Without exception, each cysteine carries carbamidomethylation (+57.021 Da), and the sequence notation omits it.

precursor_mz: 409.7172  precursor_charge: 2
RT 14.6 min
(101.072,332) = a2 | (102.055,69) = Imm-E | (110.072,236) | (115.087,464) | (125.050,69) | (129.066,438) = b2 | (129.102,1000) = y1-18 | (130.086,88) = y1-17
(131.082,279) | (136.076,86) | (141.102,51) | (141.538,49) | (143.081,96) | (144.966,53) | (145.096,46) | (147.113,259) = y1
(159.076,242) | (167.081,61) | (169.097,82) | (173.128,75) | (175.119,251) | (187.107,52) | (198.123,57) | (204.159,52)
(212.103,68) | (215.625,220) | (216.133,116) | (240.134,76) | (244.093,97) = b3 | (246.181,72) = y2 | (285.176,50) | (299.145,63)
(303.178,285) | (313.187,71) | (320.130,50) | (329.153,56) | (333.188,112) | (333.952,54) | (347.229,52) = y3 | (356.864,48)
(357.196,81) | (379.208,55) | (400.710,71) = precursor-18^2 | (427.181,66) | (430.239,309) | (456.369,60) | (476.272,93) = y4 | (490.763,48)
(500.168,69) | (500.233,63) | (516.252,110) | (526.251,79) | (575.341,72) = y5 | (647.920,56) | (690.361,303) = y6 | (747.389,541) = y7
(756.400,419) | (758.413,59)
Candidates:
* AGDVETVK: 99%
PTMs: none
Chemical formula: C34H59N9O14
Share of listed intensity explained: 41%
Backbone bonds with an ion: 7 of 7
Protein: Poly [ADP-ribose] polymerase tankyrase-2 (TNKS2, Q9H2K2)
Taxon: Homo sapiens
Residues whose order the peaks leave open: none

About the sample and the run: The biological material was derived from Homo sapiens. The sample: strain: HEK293T; medium: DMEM with 10% fetal calf serum and 2 mM glutamine; method: Q Exactive, HCD, label-free. Peptides were produced with trypsin as the protease. Fragmented using HCD.